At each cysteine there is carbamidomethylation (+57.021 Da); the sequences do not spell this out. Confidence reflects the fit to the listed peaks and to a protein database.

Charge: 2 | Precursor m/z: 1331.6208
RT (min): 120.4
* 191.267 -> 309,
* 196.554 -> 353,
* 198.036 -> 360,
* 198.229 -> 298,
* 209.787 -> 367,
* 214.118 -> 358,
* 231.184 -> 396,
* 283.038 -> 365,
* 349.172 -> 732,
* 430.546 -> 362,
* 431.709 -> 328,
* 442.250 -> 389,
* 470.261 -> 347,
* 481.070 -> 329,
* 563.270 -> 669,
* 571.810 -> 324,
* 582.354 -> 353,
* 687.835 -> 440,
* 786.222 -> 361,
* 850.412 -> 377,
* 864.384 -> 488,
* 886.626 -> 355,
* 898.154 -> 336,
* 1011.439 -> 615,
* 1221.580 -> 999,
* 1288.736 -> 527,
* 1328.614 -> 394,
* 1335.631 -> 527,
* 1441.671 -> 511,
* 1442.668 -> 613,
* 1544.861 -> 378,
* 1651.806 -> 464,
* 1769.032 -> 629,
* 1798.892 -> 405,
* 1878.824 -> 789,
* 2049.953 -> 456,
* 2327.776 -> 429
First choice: LQGDALSVGGYEHNPIFWDDVSDK
Confidence: 90%
Mods: none
Chemical formula: C119H172N30O40
Calculated mass: 2661.2347 Da
Mass error: -2.9 ppm
Intensity explained: 43%
Bond coverage: 7 of 23
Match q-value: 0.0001
From protein: Sarcosine dehydrogenase, mitochondrial (SARDH, A0A671WXX2)
Position in protein: 318-341
Precursor neutral mass: 2661.227 Da
Explained peaks:
214.118,int(VGG)
349.172,y(3)
563.270,y(5)
864.384,y(7)
1011.439,y(8)
1221.580,y(10)
1335.631,y(11)
1441.671,b(14)
1442.668,b(14) M+1
1651.806,b(16)
1798.892,b(17)
1878.824,y(16)

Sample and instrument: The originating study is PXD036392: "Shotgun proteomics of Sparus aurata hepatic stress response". Taxonomy: Sparus aurata. Sample details: material: liver; trial: hypoxia; time: 48 h. Enzyme: trypsin. Acquisition instrument: Q Exactive.